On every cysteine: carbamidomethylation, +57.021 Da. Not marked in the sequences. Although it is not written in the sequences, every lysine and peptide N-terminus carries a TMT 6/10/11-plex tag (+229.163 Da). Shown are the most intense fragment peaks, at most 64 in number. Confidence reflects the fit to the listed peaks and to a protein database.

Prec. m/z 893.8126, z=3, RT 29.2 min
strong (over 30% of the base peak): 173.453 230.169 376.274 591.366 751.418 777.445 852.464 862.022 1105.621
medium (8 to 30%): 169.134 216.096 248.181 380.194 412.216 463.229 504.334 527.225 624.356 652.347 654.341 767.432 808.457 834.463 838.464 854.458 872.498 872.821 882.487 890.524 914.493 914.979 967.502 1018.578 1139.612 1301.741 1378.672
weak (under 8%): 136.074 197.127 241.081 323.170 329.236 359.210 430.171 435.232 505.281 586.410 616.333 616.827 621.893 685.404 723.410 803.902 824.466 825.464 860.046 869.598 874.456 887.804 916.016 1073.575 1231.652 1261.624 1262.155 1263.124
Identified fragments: 376.274: y1 | 504.334: y2 | 591.366: y3 | 777.445: y4 | 890.524: y5 | 1018.578: y6 | 1105.621: y7 | 1301.741: y9 | 914.493: y14(2+) | 505.281: b3 | 652.347: b4 | 751.418: b5 | 852.464: b6 | 1231.652: b10 | 1378.672: b11 | 882.487: y14-64(2+) | 834.463: b6-18 | 624.356: a4 | 824.466: a6 | 887.804: parent-18(3+) | 169.134: internal PV-28 | 197.127: internal PV | 216.096: internal SQ | 323.170: internal PPQ | 380.194: internal PPQG | 412.216: internal PVSQ | 527.225: internal PPQGM[Oxidation] | 230.169: intact tag | 825.464: a6 isotope
Sequences that fit:
#1 SSTFVTPPQGM[Oxidation]PVSQIWSQK (confidence 0.99)
Elemental formula: C115[13C]8H193N27[15N]2O35S; Theoretical neutral mass: 2678.4144 Da; Bond coverage: 13 of 19; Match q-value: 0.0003; Measured neutral mass: 2678.416 Da; Order taken from the database: S1-T3, P7-G10, P12-V13

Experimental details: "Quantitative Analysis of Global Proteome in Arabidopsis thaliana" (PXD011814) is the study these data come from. The sample was obtained from Arabidopsis thaliana. Conditions of this sample: material: seedling. Proteins were cut into peptides with trypsin. Peptides were fragmented with HCD and the spectra were recorded on Q Exactive.